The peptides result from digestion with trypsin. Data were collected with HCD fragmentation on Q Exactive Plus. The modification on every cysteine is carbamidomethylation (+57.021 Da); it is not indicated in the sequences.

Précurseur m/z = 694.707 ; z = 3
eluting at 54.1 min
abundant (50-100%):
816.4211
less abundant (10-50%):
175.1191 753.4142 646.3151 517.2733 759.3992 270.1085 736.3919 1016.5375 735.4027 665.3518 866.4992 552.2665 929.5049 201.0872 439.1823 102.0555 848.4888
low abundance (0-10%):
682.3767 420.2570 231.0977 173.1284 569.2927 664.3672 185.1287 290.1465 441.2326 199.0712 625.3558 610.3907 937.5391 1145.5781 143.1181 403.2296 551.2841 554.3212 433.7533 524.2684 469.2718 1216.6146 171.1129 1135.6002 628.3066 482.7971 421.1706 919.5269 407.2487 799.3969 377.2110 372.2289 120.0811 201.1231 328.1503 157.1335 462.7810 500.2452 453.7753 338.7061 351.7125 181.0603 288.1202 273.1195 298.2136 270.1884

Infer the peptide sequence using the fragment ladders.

For precursor m/z 694.707 and charge 3+: neutral mass 2081.099 Da.

The y ladder begins at 19.018 (water plus a proton) and is read from the C-terminus:
y1 175.1191: +156.1013 = R
y2 290.1465: +115.0274 = D
y3 403.2296: +113.0831 = L/I
y4 517.2733: +114.0437 = N
y5 646.3151: +129.0418 = E
y6 759.3992: +113.0841 = L/I
y7 816.4211: +57.0219 = G
y8 929.5049: +113.0838 = L/I
y9 1016.5375: +87.0326 = S
y10 1145.5781: +129.0406 = E
y11 1216.6146: +71.0365 = A
Between the last y ion and the whole peptide (MH+): 865.49 = residues left unassigned

b fragments, read from the N-terminus, starting with one proton (1.007):
b? 569.2927: +568.2854 = residues left unassigned
b? 682.3767: +113.0840 = L/I
b? 753.4142: +71.0375 = A
b? 866.4992: +113.0850 = L/I
b? 937.5391: +71.0399 = A

Sequence with mass gaps: <568.2854>LALAESLGLENLDR. Mass does not tell L from I, so L stands for either.

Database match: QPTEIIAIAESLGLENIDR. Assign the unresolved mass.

QPTEI weighs 568.286, for the gap of 568.2854.
The whole peptide comes to 2081.100 Da, against 2081.099 measured.

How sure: firm
What each peak is: imm E at 102.0555, internal LG-CO at 143.1181, internal IA-CO at 157.1335, internal LG at 171.1129, internal SL-CO at 173.1284, y(1) at 175.1191, internal IA at 185.1287, internal AE at 201.0872, internal SL at 201.1231, internal TE at 231.0977, internal AES-H2O at 270.1085, y(2)-NH3 at 273.1195, internal AES at 288.1202, y(2) at 290.1465, internal IIA at 298.2136, internal PTE at 328.1503, y(3) at 403.2296, b(4)-NH3 at 439.1823, internal PTEI at 441.2326, y(4)-NH3 at 500.2452, y(4) at 517.2733, b(5)-H2O at 551.2841, b(5)-NH3 at 552.2665, internal PTEII at 554.3212, b(5) at 569.2927, internal PTEIIA at 625.3558, y(5)-H2O at 628.3066, y(5) at 646.3151, b(6)-H2O at 664.3672, y(12)^2 at 665.3518, b(6) at 682.3767, b(7)-H2O at 735.4027, b(7)-NH3 at 736.3919, b(7) at 753.4142, y(6) at 759.3992, y(7)-NH3 at 799.3969, y(7) at 816.4211, b(8)-H2O at 848.4888, b(8) at 866.4992, b(9)-H2O at 919.5269, y(8) at 929.5049, b(9) at 937.5391, y(9) at 1016.5375, b(11)-H2O at 1135.6002, y(10) at 1145.5781, y(11) at 1216.6146